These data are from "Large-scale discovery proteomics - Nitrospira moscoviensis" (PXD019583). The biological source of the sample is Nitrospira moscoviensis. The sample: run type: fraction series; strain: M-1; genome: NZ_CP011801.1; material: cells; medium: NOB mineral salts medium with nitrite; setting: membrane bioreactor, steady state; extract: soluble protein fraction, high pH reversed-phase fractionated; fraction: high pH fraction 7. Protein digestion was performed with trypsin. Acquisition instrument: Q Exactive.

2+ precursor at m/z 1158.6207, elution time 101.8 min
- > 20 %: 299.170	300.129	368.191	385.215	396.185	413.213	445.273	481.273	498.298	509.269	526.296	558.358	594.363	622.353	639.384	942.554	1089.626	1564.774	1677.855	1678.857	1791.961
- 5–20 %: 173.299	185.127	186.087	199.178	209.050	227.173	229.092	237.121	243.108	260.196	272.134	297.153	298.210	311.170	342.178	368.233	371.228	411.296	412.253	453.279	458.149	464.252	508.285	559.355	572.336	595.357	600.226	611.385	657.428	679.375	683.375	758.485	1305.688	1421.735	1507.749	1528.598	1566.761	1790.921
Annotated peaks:
mz,ion
260.196,y2 +IK
445.273,y4 +GQ
558.358,y5 +L
657.428,y6 +V
758.485,y7 +T
942.554,y9 +PS
1089.626,y10 +F
1305.688,y12 +TD
1507.749,y14 +SD
1564.774,y15 +G
1677.855,y16 +I
1790.921,y17 +I
229.092,b3 +GGN
300.129,b4 +A
413.213,b5 +L
526.296,b6 +L
639.384,b7 +I
371.228,y3-NH3
396.185,b5-NH3
508.285,b6-H2O
509.269,b6-NH3
622.353,b7-NH3
272.134,a4
385.215,a5
498.298,a6
611.385,a7
185.127,internal AL
186.087,internal NA
199.178,internal LL-CO
227.173,internal LL
243.108,internal GNA
298.210,internal ALL
299.170,internal NAL
411.296,internal ALLI
412.253,internal NALL
1678.857,y16 isotope
Proposed sequence: GGNALLIIGSDTDFPSTVLGQIK
Confidence in the match: 0.99
Elemental formula: C103H170N26O34
Calculated monoisotopic mass: 2315.2373 Da
Mass error: -4.5 ppm
Explained intensity: 71%
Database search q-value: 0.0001
From protein: D-3-phosphoglycerate dehydrogenase (serA, A0A0K2GHQ9)
Protein positions: 495-517
Taxon: Nitrospira moscoviensis
Precursor neutral mass: 2315.227 Da